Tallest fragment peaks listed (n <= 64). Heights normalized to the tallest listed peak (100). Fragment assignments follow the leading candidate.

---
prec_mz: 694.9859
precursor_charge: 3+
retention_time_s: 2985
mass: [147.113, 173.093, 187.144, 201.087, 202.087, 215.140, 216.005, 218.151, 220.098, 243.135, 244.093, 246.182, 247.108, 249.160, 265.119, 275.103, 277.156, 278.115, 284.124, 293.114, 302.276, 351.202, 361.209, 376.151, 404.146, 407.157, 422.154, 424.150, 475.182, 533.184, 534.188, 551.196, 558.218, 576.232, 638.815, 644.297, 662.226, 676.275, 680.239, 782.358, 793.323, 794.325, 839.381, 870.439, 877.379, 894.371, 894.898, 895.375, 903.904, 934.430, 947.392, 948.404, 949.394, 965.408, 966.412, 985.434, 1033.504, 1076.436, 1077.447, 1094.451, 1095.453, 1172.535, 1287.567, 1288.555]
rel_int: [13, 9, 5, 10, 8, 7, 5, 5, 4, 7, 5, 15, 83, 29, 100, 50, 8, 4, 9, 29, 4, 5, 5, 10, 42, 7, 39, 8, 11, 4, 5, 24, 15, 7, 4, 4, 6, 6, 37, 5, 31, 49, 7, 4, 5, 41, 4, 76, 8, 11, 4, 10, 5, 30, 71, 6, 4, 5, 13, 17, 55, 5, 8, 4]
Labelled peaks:
- 147.113: y1 +K
- 246.182: y2 +V
- 361.209: y3 +D
- 934.430: y8
- 1172.535: y10 +TH
- 1287.567: y11 +D
- 644.297: y11^2
- 782.358: y13^2 +YI
- 839.381: y14^2 +N
- 903.904: y15^2 +E
- 985.434: y16^2 +Y
- 277.156: b2 +IY
- 894.898: y15-H2O^2
- 249.160: a2
- 407.157: YEN internal
Match: IYENYIDTHGNEC(+71.04)VDVK
Assignment confidence: 70%
Alternative assignments: none of these 30%
Observed mass: 2081.936 Da

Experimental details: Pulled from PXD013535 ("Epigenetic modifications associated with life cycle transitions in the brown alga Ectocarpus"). Sample: Ectocarpus siliculosus. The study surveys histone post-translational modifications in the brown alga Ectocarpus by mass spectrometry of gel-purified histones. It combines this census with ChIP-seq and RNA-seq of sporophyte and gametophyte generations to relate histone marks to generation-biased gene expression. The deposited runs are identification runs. The sample: strain: Ec32; material: histones from isolated nuclei; extract: acid-extracted histones, SDS-PAGE gel band, protease digest. Protease used: trypsin. Mass spectrometer Q Exactive HF-X, fragmentation HCD.